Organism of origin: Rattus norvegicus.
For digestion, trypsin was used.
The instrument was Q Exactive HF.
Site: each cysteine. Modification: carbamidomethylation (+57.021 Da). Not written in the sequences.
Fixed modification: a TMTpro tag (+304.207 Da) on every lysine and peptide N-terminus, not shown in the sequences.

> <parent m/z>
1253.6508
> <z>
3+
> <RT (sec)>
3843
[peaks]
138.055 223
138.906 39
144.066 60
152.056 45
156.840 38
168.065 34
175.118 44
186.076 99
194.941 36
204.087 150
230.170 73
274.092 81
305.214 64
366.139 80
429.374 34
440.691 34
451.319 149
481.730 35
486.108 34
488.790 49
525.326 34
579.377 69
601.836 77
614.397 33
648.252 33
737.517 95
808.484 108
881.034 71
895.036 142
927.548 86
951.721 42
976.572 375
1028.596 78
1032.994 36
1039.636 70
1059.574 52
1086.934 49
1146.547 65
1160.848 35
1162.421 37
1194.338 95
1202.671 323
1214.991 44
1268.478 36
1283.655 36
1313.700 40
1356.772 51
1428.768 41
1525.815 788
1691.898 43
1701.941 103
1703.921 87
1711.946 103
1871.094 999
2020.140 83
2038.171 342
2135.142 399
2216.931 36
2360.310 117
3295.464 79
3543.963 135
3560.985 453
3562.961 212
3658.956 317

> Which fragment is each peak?
451.319 is y1, 579.377 is y2, 808.484 is y5, 976.572 is y7, 488.790 is y7(2+), 1202.671 is y9, 601.836 is y9(2+), 1428.768 is y11, 1525.815 is y12, 737.517 is b1, 1039.636 is b4, 895.036 is b8(2+), 1313.700 is y10-H2O, 1691.898 is y14-H3PO4, 305.214 is whole tag

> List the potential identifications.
{"KTSNSTEKT(ph)PS(ph)PPEPEPAGTAQK": "secure, 98%"}

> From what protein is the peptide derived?
Isoform 4 of Breast carcinoma-amplified sequence 1 homolog (Bcas1, Q3ZB98-4), residues 425 to 447.

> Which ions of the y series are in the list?
y1, y2, y5, y7, y9, y11 and y12.